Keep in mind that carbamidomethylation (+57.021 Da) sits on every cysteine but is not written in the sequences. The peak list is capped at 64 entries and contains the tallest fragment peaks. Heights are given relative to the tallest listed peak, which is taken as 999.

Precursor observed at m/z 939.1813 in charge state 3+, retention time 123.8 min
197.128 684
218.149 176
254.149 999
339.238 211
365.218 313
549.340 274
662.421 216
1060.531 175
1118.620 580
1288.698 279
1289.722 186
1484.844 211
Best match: VKDVMTSEGLVTAPVGIGANDVIALFAK, fairly high
Monoisotopic mass: 2814.5201 Da | Mass error: +0.7 ppm | Share of listed intensity explained: 84% | Backbone bonds with an ion: 7 of 27 | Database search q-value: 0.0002 | Measured neutral mass: 2814.522 Da
Peaks accounted for:
197.128 684 int. PV
218.149 176 y2
254.149 999 int. PVG
339.238 211 unassigned
365.218 313 y3
549.340 274 y5
662.421 216 y6
1060.531 175 b10
1118.620 580 y11
1288.698 279 unassigned
1289.722 186 unassigned
1484.844 211 y15

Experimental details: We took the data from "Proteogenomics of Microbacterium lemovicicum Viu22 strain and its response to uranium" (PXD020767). Sample from Microbacterium sp. LEw-1055. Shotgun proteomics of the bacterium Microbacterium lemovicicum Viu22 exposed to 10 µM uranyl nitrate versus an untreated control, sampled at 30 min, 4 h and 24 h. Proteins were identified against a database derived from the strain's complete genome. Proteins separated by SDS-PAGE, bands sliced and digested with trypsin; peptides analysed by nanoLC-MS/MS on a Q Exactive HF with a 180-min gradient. The sample: strain: Viu22. Digestion: trypsin. Analysis was carried out on Q Exactive HF.